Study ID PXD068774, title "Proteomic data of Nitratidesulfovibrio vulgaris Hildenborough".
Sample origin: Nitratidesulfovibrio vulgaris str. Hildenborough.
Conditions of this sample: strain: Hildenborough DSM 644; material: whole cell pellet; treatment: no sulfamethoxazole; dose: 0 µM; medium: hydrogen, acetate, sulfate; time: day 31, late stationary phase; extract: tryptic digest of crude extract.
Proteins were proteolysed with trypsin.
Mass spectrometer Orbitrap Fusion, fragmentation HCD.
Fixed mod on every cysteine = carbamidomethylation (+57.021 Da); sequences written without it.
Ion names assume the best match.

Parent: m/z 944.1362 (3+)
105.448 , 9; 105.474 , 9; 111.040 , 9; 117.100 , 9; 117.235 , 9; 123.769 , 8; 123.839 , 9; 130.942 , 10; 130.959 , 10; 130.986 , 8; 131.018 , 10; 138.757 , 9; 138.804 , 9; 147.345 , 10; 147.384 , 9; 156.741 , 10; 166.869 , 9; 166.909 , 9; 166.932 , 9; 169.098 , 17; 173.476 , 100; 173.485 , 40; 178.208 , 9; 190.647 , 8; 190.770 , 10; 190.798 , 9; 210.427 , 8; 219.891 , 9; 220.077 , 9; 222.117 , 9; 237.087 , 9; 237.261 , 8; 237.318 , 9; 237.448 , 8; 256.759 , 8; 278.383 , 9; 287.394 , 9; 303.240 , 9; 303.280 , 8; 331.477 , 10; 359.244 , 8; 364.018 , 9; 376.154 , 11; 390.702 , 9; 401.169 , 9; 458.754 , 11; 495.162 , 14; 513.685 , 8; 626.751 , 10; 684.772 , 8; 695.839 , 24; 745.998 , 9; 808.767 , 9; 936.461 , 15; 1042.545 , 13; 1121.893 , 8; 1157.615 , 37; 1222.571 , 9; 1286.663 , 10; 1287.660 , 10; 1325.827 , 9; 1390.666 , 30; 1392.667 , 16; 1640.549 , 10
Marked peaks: 1390.67 y14, 695.84 y14 2+, 1042.55 b10, 1222.57 y12
First choice: EIKAGEDTVVMPAVPASAEGTGFTEAPR
ID confidence: 0.60
Competing matches: anything else [0.40]
Neutral mass: 2829.387 Da